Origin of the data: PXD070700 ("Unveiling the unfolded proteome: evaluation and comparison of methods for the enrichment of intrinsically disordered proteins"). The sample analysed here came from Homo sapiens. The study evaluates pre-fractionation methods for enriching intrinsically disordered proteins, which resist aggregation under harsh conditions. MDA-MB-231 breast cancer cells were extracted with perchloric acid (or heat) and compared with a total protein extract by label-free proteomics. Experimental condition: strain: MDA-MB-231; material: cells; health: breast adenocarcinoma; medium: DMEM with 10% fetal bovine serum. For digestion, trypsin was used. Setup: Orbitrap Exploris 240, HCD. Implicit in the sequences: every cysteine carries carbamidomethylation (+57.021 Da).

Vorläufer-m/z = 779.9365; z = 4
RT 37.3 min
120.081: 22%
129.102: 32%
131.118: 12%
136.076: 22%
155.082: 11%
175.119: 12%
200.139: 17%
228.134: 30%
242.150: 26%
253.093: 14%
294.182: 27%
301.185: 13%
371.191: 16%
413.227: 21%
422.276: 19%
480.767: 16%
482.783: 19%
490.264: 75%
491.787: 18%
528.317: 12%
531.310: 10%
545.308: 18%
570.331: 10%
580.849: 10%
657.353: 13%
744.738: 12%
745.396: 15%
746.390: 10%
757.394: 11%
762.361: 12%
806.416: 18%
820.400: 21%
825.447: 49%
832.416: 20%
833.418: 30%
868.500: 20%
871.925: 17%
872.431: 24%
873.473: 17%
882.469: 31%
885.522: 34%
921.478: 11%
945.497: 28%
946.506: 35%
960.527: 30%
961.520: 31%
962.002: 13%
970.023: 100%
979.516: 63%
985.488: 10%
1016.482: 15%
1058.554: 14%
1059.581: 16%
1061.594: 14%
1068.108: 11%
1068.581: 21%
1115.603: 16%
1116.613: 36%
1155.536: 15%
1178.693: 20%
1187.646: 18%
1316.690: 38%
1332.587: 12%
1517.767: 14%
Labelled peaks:
301.185: y3 +GPK
528.317: y6 +GAV
657.353: y7 +E
825.447: y9 +PA
413.227: y9^2+
882.469: y10 +G
979.516: y11 +P
490.264: y11^2+
1517.767: y18
970.023: y22^2+
1116.613: y25^2+ +PPV
744.738: y25^3+
228.134: b2 +QV
885.522: b8
491.787: b9^2+ +P
1178.693: b11 +PV
129.102: y1-H2O
961.520: y11-H2O
1059.581: y24-NH3^2+
868.500: b8-NH3
482.783: b9-H2O^2+
531.310: b10-H2O^2+
580.849: b11-H2O^2+
200.139: a2
155.082: internal PG
294.182: internal PPV
422.276: internal PPVK
120.081: F immonium
Candidate: QVIKPTFAPPVPPVKPGAGAANPGPAEGAVGPK
Match confidence: 90%
PTMs: none
Chemical formula: C144H230N38O39
Cleavages seen: 11 of 32
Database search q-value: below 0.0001
Precursor neutral mass: 3115.717 Da
Order not shown by the fragments: Q1-V2, I3-A8, P10-V11, P12-K15, P16-N22, P25-A26, G28-V30, G31-K33
Likely co-fragmented peptide: LQEAGILSAEELQR, charge 2, m/z 778.92; its peaks: y1 175.119, b2 242.150, b3 371.191, y4 545.308, y7 832.416, y8 945.497, y10 1115.603